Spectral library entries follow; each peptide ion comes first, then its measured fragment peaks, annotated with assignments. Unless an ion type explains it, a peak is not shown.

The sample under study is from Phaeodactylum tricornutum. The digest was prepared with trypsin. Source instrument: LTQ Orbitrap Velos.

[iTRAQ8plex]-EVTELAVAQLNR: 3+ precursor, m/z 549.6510
101.071:3% imm Q
102.055:22% imm E
143.118:11% int. AV-CO
157.133:3% int. LA-CO
171.113:7% int. AV
185.128:4% int. LA
200.103:6% int. AQ
213.087:5% int. TE-H2O
231.097:7% int. TE
272.135:8% y2-NH3
289.160:11% y2
299.171:4% int. VAQ
385.220:4% y3-NH3
402.246:18% y3
434.252:38% b1
505.325:4% a2
513.278:5% y4-NH3
530.303:32% y4
533.321:32% b2
584.317:6% y5-NH3
601.341:84% y5
616.357:22% b3-H2O
634.368:22% b3
683.390:3% y6-NH3
700.410:57% y6
735.417:9% a4
745.398:8% b4-H2O
763.411:100% b4
771.446:54% y7
848.505:3% a5
876.495:28% b5
884.534:12% y8
947.533:28% b6
1013.579:4% y9
Match probability: 99%

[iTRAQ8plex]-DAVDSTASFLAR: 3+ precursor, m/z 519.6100
359.240:17% y3
374.210:11% y7-H2O++
420.238:23% b1
491.274:100% b2
506.308:30% y4
590.342:48% b3
593.340:93% y5
664.377:78% y6
705.368:40% b4
765.425:25% y7
774.390:18% b5-H2O
792.400:16% b5
852.456:24% y8
875.436:18% b6-H2O
893.448:9% b6
949.470:9% y9-H2O
967.483:34% y9
Match probability: 99%

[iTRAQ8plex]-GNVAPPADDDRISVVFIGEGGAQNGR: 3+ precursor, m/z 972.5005
362.229:18% b1
476.272:38% b2
547.345:18% a3
575.340:48% b3
618.386:8% a4
646.376:100% b4
659.320:16% y7
706.859:11% b11++
830.449:48% y16++
845.383:19% y9
887.962:76% y17++
905.976:12% b15++
945.477:36% y18++
958.487:10% y10
966.828:49% parent-NH3+++
1026.568:11% b8
1087.025:19% y21++
1087.543:15% y11-H2O
1105.535:15% y11
1127.045:14% y22-NH3++
1129.083:8% b19++
1135.560:84% y22++
1141.574:20% b9
1171.078:39% y23++
1220.609:21% y24++
1256.589:9% b10
1277.631:14% y25++
1390.707:13% y14
Match probability: 99%